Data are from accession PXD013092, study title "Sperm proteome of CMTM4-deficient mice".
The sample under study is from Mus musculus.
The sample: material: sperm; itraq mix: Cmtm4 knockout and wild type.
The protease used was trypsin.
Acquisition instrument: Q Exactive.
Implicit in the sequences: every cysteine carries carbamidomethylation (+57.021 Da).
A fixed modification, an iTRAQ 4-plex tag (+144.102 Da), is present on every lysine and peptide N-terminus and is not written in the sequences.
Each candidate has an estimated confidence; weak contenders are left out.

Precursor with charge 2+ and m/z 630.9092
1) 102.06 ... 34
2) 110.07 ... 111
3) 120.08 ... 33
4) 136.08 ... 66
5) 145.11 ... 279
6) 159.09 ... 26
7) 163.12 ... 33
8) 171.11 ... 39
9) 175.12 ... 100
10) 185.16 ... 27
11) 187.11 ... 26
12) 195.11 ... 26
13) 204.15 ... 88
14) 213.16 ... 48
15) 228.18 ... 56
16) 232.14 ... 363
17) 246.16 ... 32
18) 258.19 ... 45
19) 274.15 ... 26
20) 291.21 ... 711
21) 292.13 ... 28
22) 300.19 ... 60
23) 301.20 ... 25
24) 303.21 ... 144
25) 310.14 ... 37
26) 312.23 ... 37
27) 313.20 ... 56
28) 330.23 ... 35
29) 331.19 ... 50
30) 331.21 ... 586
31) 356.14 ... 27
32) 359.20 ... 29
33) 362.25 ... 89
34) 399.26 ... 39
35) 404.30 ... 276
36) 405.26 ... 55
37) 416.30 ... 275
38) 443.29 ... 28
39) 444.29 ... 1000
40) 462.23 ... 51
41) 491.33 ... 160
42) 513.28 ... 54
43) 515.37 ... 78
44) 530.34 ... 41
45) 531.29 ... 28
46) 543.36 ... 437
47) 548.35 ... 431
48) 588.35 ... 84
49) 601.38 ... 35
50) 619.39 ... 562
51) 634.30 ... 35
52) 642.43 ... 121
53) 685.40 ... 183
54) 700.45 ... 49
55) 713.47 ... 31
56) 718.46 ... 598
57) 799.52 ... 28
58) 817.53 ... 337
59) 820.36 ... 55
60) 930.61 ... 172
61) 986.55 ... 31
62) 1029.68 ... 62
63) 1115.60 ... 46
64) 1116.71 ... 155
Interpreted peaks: 291.21 y1; 404.30 y2; 491.33 y3; 548.35 y4; 619.39 y5; 718.46 y6; 817.53 y7; 930.61 y8; 1029.68 y9; 232.14 b1; 331.21 b2; 444.29 b3; 543.36 b4; 642.43 b5; 713.47 b6; 530.34 y4-H2O; 601.38 y5-H2O; 700.45 y6-H2O; 799.52 y7-H2O; 313.20 b2-H2O; 204.15 a1; 303.21 a2; 416.30 a3; 515.37 a4; 171.11 internal-VA; 185.16 internal-VL-CO; 213.16 internal-VL; 312.23 internal-VLV; 145.11 whole tag
Proposed peptides: {"SVLVVAGSLK": 0.99}
Modified residues: only the fixed ones; Calculated mass: 1259.8057 Da; Precursor error: -1.4 ppm; Matched intensity: 79%; Bond coverage: 9 of 9; Precursor neutral mass: 1259.804 Da; Order taken from the database: none